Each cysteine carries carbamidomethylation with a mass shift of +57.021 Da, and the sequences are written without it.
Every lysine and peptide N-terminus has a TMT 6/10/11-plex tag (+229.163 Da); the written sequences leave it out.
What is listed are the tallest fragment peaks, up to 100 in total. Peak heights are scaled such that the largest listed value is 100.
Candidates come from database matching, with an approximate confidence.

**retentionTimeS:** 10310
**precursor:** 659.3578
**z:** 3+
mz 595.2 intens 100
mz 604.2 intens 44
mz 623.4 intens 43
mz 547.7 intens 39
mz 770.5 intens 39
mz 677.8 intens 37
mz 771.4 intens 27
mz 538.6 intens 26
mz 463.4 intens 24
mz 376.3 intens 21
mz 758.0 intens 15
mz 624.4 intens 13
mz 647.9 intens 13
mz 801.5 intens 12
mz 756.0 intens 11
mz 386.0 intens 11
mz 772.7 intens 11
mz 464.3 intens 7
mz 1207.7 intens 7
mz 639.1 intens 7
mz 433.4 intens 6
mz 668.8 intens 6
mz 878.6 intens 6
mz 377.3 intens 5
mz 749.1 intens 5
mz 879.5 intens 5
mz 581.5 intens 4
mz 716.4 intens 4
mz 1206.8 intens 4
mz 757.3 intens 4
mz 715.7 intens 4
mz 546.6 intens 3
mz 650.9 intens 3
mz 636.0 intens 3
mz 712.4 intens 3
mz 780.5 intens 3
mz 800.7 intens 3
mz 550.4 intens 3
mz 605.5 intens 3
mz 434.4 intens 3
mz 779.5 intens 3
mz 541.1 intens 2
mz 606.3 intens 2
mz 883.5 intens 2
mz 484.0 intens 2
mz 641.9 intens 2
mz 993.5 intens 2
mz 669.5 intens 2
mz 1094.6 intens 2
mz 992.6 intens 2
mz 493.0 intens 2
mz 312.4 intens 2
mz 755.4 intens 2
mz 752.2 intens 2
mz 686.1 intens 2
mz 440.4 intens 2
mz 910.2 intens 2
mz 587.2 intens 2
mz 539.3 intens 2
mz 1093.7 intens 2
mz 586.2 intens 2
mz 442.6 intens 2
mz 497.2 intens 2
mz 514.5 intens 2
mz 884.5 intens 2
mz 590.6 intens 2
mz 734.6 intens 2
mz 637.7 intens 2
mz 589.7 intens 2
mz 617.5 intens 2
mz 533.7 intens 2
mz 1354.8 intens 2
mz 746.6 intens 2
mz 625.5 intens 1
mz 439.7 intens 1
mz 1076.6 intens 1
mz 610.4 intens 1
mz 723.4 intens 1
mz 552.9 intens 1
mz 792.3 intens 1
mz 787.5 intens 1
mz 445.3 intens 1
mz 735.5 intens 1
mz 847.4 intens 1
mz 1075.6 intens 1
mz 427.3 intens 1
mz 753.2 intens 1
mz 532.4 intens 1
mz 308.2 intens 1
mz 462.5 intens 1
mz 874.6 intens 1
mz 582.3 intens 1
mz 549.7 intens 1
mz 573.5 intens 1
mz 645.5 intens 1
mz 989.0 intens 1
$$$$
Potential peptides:
1. FETTAVNTLFCSK [99%]
Modifications: only the fixed ones; Monoisotopic mass: 1975.0490 Da; Share of listed intensity explained: 63%; Bonds covered: 8 of 12; Protein: 52 kDa repressor of the inhibitor of the protein kinase (THAP12, O43422); Residues: 220-232; Precursor neutral mass: 1975.052 Da
Fragment annotation:
312.4,y3++
376.3,y1
386.0,y4++
463.4,y2
464.3,y2 isotope
493.0,y6++
538.6,b8-H2O++
547.7,b8++
595.2,b9-H2O++
604.2,b9++
623.4,y3
624.4,y3 isotope
677.8,b10++
770.5,y4
779.5,b5
878.6,b6
883.5,y5
884.5,y5 isotope
992.6,b7
1206.8,b9

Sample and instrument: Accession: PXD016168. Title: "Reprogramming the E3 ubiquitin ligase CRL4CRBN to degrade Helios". Organism(s): Homo sapiens. Sample conditions: run type: fraction series; strain: Jurkat; material: cells; health: T-cell acute lymphoblastic leukemia cell line; time: 4 hours; tmt channels: vehicle (DMSO) x3, ALV1 1 µM, ALV2 1 µM; fraction: 12. Proteins were cut into peptides with trypsin. The spectra come from Orbitrap Fusion Lumos, and fragmentation was by CID. Fragments were measured at unit resolution, so match them within 0.5 m/z.